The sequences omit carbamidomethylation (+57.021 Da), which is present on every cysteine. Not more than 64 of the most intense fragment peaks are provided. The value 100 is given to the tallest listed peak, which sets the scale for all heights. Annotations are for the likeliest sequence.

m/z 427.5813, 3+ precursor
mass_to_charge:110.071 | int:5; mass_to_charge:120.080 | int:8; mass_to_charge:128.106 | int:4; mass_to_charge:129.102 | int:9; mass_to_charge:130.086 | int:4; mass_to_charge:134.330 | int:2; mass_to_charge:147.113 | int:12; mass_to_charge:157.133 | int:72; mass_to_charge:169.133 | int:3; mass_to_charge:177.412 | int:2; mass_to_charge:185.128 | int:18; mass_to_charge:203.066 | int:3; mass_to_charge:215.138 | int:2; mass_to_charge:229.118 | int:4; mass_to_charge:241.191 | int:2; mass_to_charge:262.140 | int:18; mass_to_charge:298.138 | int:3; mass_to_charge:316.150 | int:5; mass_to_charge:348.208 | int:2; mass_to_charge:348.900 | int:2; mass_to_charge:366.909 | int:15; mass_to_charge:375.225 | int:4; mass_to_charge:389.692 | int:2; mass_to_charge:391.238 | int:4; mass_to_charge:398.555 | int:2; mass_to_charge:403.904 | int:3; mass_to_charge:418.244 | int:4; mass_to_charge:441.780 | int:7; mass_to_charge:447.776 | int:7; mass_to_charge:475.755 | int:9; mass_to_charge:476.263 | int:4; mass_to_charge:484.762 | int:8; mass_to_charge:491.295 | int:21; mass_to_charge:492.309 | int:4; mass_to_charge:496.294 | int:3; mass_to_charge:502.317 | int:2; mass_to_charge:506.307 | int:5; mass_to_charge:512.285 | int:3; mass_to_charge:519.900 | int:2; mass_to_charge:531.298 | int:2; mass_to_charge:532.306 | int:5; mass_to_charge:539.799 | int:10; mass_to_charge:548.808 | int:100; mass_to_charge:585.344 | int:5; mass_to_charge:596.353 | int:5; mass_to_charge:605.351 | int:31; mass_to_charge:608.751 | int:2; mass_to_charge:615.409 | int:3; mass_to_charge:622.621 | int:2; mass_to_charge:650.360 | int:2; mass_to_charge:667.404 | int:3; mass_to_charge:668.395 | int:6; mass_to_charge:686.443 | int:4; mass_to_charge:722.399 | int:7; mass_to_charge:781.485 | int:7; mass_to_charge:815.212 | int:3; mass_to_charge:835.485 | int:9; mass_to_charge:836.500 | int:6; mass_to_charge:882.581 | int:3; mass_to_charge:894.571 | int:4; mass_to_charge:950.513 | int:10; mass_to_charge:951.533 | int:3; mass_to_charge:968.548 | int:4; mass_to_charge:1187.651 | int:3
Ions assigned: immonium H 110.07, y1-H2O 129.10, y1-NH3 130.09, y1 147.11, a2 157.13, b2 185.13, DS internal 203.07, LD internal 229.12, y2 262.14, LDS-H2O internal 298.14, LDS internal 316.15, y3 375.23, y6(2+) 391.24, y10(3+) 403.90, y7(2+) 447.78, y8(2+) 491.30, y4 512.29, y9-H2O(2+) 539.80, y9(2+) 548.81, y10(2+) 605.35
Possible identities:
* ALDSILRHLDK: secure
Source protein: Protein furry homolog-like (FRYL, O94915)
Protein positions: 514-524
Organism: Homo sapiens

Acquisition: The sample comes from Homo sapiens. Peptides were generated by digestion with trypsin. Ion dissociation was performed by HCD.